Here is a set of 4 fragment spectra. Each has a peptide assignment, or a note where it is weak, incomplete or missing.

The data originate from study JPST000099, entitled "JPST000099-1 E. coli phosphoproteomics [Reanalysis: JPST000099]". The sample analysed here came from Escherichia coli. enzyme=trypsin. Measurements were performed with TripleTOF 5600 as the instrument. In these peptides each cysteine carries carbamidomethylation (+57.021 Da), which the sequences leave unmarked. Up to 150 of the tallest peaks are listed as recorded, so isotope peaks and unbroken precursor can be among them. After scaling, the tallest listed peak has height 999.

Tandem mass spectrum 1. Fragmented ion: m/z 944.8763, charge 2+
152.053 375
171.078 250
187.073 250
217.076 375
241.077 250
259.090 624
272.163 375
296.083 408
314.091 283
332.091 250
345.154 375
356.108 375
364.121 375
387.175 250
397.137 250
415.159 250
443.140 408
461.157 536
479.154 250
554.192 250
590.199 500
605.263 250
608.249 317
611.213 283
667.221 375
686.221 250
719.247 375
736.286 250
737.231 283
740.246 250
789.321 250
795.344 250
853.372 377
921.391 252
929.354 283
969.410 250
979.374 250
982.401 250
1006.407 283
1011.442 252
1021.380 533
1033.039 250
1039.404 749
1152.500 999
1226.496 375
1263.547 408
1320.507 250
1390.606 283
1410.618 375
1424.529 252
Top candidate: DAISAM(+15.99)W(+3.99)DELEEDSEE (40%) / other (60%)
Matched peaks:
b2: 187.073
y2-H2O: 259.090
a3: 272.163
y4-H2O: 461.157
y4: 479.154
y5-H2O: 590.199
b6: 605.263
y6-H2O: 719.247
b7: 795.344
y8: 979.374
b9-H2O: 1021.380
b9: 1039.404
b10: 1152.500
b11-H2O: 1263.547

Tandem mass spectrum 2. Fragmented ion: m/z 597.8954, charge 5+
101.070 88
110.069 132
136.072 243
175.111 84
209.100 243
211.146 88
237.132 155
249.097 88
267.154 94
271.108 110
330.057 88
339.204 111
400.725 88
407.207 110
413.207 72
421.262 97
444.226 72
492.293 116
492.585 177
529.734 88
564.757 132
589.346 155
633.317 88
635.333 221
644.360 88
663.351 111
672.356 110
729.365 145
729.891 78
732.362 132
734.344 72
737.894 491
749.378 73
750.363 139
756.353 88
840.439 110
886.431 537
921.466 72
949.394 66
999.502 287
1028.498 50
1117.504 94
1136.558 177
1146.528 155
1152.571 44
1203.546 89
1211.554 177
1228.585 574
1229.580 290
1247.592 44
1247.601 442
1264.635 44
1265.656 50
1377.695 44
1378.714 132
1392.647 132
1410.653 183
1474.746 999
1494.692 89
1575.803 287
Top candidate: HAVIHNQSN(+0.98)GSTYTPLQHIHNGQGAFR (85%) / other (15%)
Matched peaks:
imm Q: 101.070
imm H: 110.069
b2: 209.100
int(PL): 211.146
int(PLQ): 339.204
b4: 421.262
b8++: 444.226
int(LQHI): 492.293
b11-H2O++: 564.757
int(PLQHI): 589.346
y6: 635.333
b6: 672.356
y20+++: 729.365
y13++: 737.894
y7: 749.378
b14++: 756.353
y8: 886.431
y9: 999.502
y10: 1136.558
b11: 1146.528
b12: 1247.592
y11-NH3: 1247.601
y11: 1264.635
y12: 1377.695
b13-H2O: 1392.647
b13: 1410.653
y13: 1474.746
b14-NH3: 1494.692
y14: 1575.803

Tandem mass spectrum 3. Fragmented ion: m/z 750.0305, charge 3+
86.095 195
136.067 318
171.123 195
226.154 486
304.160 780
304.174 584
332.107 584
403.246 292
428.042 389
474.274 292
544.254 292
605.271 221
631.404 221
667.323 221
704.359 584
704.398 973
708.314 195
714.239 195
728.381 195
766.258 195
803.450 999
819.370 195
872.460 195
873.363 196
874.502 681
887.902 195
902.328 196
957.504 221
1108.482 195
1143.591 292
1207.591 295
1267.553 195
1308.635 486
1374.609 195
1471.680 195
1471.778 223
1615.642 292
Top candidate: LW(+3.99)VASTDYTGEM(+15.99)AVSDEILK (40%) / other (60%)
Matched peaks:
imm L/I: 86.095
b2: 304.160
int(SDE): 332.107
b4: 474.274
y7: 803.450
y8: 874.502
y16++: 887.902
y11-CH4SO: 1143.591
y11: 1207.591
y12: 1308.635
b12: 1374.609
y13: 1471.680

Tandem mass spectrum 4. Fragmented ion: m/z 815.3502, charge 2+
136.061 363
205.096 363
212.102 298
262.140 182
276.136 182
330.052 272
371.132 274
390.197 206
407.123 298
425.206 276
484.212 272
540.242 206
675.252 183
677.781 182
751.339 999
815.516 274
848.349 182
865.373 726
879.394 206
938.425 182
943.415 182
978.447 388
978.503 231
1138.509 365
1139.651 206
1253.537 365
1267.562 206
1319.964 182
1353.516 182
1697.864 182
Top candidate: FGATDCINPNDYDK (99%)
Matched peaks:
b2: 205.096
int(NP): 212.102
y2: 262.140
b3: 276.136
y3: 425.206
y11++: 677.781
y6: 751.339
y7-NH3: 848.349
y7: 865.373
y8: 978.447
y9: 1138.509
y10: 1253.537